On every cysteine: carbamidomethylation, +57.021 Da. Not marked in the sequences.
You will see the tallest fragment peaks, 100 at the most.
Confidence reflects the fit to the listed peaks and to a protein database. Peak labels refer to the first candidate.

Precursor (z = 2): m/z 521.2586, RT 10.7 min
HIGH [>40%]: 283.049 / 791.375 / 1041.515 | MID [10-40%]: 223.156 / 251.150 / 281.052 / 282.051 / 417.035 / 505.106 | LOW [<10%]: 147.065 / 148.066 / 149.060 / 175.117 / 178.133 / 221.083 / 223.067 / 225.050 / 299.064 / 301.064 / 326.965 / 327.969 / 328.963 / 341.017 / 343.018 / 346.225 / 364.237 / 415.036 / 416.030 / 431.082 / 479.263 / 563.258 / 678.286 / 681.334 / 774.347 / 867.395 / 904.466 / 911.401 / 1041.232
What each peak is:
mz,ion
175.117,y1 +R
563.258,y5
678.286,y6 +D
791.375,y7 +I
904.466,y8 +I
251.150,b2 +HI
364.237,b3 +I
479.263,b4 +D
681.334,b6 +MA
867.395,b8 +AD
774.347,y7-NH3
346.225,b3-H2O
223.156,a2
1041.515,parent
Candidate: HIIDMAADR
Certainty: 0.99
Modifications: none
Theoretical neutral mass: 1040.5073 Da
Mass error: -4.5 ppm
Matched intensity: 49%
Cleavages seen: 6 of 8
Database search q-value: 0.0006
Precursor neutral mass: 1040.503 Da

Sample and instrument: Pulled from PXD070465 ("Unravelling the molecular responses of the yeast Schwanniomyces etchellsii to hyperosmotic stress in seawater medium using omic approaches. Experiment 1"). Conditions of this sample: organism: Schwanniomyces etchellsii; strain: CECT 11406; material: yeast cells. Peptides were generated by digestion with trypsin. Measured on TripleTOF 6600+.